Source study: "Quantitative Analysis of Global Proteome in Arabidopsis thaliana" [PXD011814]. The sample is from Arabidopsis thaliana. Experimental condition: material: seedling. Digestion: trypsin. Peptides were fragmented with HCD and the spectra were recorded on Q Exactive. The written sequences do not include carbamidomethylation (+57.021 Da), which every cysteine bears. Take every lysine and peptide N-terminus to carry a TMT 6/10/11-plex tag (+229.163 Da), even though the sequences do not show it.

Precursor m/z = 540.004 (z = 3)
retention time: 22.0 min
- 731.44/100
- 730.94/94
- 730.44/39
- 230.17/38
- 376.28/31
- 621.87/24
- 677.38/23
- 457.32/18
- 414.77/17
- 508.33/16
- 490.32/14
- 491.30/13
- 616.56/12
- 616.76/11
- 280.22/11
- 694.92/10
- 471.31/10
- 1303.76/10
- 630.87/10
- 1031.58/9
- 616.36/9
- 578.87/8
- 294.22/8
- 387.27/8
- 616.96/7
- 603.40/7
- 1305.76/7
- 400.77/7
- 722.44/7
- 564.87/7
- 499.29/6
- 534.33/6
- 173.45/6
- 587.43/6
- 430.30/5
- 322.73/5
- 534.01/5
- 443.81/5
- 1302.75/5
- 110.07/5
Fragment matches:
y1: 376.28
y2: 491.30
y3: 677.38
y7: 1031.58
b1: 587.43
b1^2+: 294.22
b2^2+: 322.73
b4^2+: 414.77
b5^2+: 471.31
b7^2+: 621.87
prec-H2O^3+: 534.01
prec-NH3^3+: 534.33
whole tag: 230.17
Leading candidate: KGPSIWDK
Probability correct: 99%
Could also be: none close
Mods: only the fixed ones | Elemental formula: C67[13C]12H127N14[15N]3O18 | Monoisotopic mass: 1616.9859 Da | Explained intensity: 31% | Bond coverage: 6 of 7 | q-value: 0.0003 | Stretches of unproven order: P3-S4